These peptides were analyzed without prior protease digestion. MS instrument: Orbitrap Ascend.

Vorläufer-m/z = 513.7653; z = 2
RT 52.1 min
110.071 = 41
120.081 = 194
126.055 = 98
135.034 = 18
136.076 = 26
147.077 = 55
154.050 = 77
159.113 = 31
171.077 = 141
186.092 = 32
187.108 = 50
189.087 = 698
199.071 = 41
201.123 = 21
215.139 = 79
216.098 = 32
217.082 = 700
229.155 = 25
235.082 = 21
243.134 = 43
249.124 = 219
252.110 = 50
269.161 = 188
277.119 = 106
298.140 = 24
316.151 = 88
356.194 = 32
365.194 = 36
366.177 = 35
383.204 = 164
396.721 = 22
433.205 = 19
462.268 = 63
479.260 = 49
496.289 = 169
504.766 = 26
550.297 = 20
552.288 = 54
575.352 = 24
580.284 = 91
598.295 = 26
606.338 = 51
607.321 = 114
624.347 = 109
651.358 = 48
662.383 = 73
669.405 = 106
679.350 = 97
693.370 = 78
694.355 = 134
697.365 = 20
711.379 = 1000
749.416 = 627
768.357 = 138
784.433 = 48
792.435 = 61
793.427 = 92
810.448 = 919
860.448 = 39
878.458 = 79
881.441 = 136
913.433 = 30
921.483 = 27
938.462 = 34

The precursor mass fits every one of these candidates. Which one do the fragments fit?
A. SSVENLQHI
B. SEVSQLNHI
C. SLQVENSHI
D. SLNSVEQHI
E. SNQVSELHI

Pick B, SEVSQLNHI. Compare the matched b and y ions: 2 for A, 9 for B, 3 for C, 2 for D and 1 for E.

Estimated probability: 0.99
Fragment ions: 110.071 = immonium H, 159.113 = VS-28 internal, 187.108 = VS internal, 189.087 = a2, 199.071 = b2-18, 216.098 = SQ internal, 217.082 = b2, 252.110 = NH internal, 269.161 = y2, 298.140 = b3-18, 316.151 = b3, 356.194 = y6^2+, 365.194 = y3-18, 366.177 = y3-17, 383.204 = y3, 396.721 = y7-18^2+, 479.260 = y4-17, 496.289 = y4, 607.321 = y5-17, 624.347 = y5, 693.370 = y6-18, 694.355 = y6-17, 711.379 = y6, 792.435 = y7-18, 793.427 = y7-17, 810.448 = y7, 921.483 = y8-18